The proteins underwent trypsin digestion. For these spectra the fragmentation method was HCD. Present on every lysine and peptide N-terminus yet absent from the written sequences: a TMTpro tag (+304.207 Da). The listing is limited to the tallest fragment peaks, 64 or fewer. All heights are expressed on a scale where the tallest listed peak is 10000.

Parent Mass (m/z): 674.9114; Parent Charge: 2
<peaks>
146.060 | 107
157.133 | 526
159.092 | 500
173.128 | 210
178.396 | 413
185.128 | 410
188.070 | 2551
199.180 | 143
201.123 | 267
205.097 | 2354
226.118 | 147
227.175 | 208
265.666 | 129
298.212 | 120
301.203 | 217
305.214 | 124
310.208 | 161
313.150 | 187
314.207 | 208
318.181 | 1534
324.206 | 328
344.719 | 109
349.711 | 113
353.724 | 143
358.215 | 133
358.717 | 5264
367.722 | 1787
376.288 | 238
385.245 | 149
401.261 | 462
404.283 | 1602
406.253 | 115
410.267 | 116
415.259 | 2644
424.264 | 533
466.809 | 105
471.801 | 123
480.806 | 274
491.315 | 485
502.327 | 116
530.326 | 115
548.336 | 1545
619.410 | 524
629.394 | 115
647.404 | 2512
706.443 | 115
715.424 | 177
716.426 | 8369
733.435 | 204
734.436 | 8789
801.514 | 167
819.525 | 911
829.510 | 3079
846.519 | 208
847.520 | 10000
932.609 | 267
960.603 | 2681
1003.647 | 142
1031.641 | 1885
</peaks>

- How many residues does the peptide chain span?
  10 residues long.

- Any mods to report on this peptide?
  No reportable modification.

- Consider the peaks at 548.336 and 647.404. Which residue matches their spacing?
  The gap amounts to 99.068; the matching residue is valine (V) at residue mass 99.068.

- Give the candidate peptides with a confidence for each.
  * VSGVSLLALW	0.99

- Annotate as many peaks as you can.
  * 157.133 = int(LA-CO)
* 159.092 = W immonium
* 173.128 = int(SL-CO)
* 185.128 = int(LA)
* 199.180 = int(LL-CO)
* 201.123 = int(SL)
* 205.097 = y1
* 227.175 = int(LL)
* 298.212 = int(LLA)
* 305.214 = cleaved tag
* 314.207 = int(SLL)
* 318.181 = y2
* 376.288 = a1
* 385.245 = int(SLLA)
* 404.283 = b1
* 491.315 = b2
* 530.326 = b3-H2O
* 548.336 = b3
* 619.410 = a4
* 629.394 = b4-H2O
* 647.404 = b4
* 706.443 = a5
* 716.426 = b5-H2O
* 734.436 = b5
* 819.525 = a6
* 829.510 = b6-H2O
* 847.520 = b6
* 932.609 = a7
* 960.603 = b7
* 1003.647 = a8
* 1031.641 = b8

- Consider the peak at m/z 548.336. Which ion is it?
  Assignment for m/z 548.336: b3, i.e. the first 3 residues (VSG), charge 1+.